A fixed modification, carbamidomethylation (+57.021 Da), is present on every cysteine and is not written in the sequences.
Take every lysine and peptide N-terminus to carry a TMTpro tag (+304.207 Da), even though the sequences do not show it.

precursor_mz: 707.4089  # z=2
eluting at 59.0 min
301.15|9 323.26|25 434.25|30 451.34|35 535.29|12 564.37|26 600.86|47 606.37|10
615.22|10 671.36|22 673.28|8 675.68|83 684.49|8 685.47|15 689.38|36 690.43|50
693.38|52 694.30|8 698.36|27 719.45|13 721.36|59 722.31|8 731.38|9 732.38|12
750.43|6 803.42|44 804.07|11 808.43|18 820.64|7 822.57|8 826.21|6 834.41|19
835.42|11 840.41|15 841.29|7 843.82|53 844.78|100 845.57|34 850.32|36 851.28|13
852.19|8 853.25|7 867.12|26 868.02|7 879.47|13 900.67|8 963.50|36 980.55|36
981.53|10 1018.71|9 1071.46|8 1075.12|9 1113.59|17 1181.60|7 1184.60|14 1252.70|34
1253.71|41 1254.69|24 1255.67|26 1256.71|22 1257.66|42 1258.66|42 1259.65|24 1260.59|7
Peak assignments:
| m/z | ion |
|---|---|
| 434.25 | b1 |
| 451.34 | y1 |
| 535.29 | b2 |
| 564.37 | y2 |
| 606.37 | b3 |
| 693.38 | y3 |
| 694.30 | y3 13C |
| 698.36 | parent-H2O++ |
| 721.36 | b4 |
| 722.31 | b4 13C |
| 808.43 | y4 |
| 850.32 | b5 |
| 851.28 | b5 13C |
| 879.47 | y5 |
| 963.50 | b6 |
| 980.55 | y6 |
| 981.53 | y6 13C |
What it could be:
- ETADELK (0.99)
Error: +1.7 ppm; Bonds covered: 6 of 6; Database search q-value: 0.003; Protein: Mitogen-activated protein kinase kinase kinase 4 (Map3k4, A0A8I5ZUS1); Residues: 1377-1383; Organism: Rattus norvegicus; Neutral mass: 1412.803 Da; Stretches of unproven order: none

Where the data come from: Derived from Rattus norvegicus. Protein cleavage by trypsin. The spectra come from Orbitrap Fusion Lumos, and fragmentation was by CID. The fragment scans are low resolution (about ±0.5 m/z).